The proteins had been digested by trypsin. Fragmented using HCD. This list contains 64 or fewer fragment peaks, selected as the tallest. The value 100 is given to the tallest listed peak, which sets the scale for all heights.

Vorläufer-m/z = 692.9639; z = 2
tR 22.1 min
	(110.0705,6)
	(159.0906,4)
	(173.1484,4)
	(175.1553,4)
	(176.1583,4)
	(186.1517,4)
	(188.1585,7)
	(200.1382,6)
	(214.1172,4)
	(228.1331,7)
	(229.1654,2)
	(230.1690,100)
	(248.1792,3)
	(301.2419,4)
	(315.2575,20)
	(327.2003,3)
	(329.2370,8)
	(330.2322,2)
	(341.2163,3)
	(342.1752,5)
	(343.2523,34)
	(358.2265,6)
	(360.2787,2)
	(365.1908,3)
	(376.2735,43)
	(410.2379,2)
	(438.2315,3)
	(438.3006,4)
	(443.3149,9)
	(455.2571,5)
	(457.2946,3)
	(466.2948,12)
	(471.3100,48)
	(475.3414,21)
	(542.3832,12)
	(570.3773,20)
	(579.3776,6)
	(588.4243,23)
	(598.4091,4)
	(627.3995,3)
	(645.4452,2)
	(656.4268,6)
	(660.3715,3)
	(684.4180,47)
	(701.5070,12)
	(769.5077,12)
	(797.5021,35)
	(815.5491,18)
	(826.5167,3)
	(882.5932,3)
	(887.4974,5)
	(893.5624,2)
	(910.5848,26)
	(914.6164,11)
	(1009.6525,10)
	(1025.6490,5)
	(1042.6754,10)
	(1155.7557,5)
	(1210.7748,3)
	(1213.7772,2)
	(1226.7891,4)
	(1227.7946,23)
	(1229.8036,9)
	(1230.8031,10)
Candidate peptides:
1) [TMT6plex]-LQVNILVK[TMT6plex] (prob. 0.90)
PTMs: a TMT 6/10/11-plex tag on the N-terminus and a TMT 6/10/11-plex tag on K8 | Explained intensity: 77% | Cleavages seen: 7 of 7 | Measured neutral mass: 1383.913 Da
Fragment annotation: 230.1690 -> whole tag, 471.3100 -> b2, 684.4180 -> b4, 376.2735 -> y1, 797.5021 -> b5, 343.2523 -> b1, 910.5848 -> b6, 588.4243 -> y3, 475.3414 -> y2, 570.3773 -> b3, 315.2575 -> a1, 815.5491 -> y5, 701.5070 -> y4, 542.3832 -> a3, 769.5077 -> a5, 914.6164 -> y6, 1009.6525 -> b7, 1042.6754 -> y7, 443.3149 -> a2, 228.1331 -> internal QV, 200.1382 -> internal QV-CO, 656.4268 -> a4, 1025.6490 -> y7-NH3, 342.1752 -> internal QVN, 455.2571 -> internal QVNI, 214.1172 -> internal VN, 327.2003 -> internal VNI, 882.5932 -> a6, 341.2163 -> internal NIL, 893.5624 -> b6-NH3